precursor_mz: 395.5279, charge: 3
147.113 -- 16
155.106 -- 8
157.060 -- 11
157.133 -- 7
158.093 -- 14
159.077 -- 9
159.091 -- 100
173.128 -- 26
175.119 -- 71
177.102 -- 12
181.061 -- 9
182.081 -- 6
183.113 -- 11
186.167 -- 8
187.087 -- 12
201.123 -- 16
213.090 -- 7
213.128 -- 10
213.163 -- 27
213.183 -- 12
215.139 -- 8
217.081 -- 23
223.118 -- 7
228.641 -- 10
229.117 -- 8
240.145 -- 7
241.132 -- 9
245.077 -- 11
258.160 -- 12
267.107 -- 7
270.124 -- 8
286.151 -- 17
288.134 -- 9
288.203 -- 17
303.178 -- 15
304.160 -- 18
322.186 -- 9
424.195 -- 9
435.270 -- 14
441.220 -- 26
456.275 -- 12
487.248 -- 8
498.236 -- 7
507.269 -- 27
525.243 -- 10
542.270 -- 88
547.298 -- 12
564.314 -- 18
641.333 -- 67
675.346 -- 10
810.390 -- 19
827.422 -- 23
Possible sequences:
- LDEWVTHER, 0.99
Modifications: none; Molecular formula: C52H77N15O17; Precursor mass error: -0.3 ppm; Explained intensity: 56%; Bond coverage: 7 of 8; Protein: Histone acetyltransferase KAT5 (KAT5, Q92993); Protein positions: 54-62; Organism: Homo sapiens; Residues the ladder does not order: L1-D2
Identified fragments:
147.113 -- 16 "none"
155.106 -- 8 "none"
157.060 -- 11 "none"
157.133 -- 7 "none"
158.093 -- 14 "y1-NH3"
159.077 -- 9 "none"
159.091 -- 100 "imm(W)"
173.128 -- 26 "none"
175.119 -- 71 "y1"
177.102 -- 12 "none"
181.061 -- 9 "none"
182.081 -- 6 "none"
183.113 -- 11 "none"
186.167 -- 8 "none"
187.087 -- 12 "none"
201.123 -- 16 "a2"
213.090 -- 7 "none"
213.128 -- 10 "none"
213.163 -- 27 "none"
213.183 -- 12 "none"
215.139 -- 8 "none"
217.081 -- 23 "internal-DE-CO"
223.118 -- 7 "none"
228.641 -- 10 "none"
229.117 -- 8 "b2"
240.145 -- 7 "none"
241.132 -- 9 "none"
245.077 -- 11 "internal-DE"
258.160 -- 12 "none"
267.107 -- 7 "internal-HE"
270.124 -- 8 "none"
286.151 -- 17 "y2-H2O"
288.134 -- 9 "none"
288.203 -- 17 "none"
303.178 -- 15 "none"
304.160 -- 18 "y2"
322.186 -- 9 "none"
424.195 -- 9 "y3-NH3"
435.270 -- 14 "none"
441.220 -- 26 "y3"
456.275 -- 12 "none"
487.248 -- 8 "none"
498.236 -- 7 "none"
507.269 -- 27 "none"
525.243 -- 10 "y4-NH3"
542.270 -- 88 "y4"
547.298 -- 12 "none"
564.314 -- 18 "none"
641.333 -- 67 "y5"
675.346 -- 10 "none"
810.390 -- 19 "y6-NH3"
827.422 -- 23 "y6"

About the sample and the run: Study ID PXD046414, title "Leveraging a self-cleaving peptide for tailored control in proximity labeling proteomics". Derived from Homo sapiens. Sample conditions: material: cells; extract: streptavidin pull-down of biotinylated proteins. Enzyme: trypsin. Source instrument: Q Exactive HF. The software merged each recognised isotope cluster into one peak at charge 1.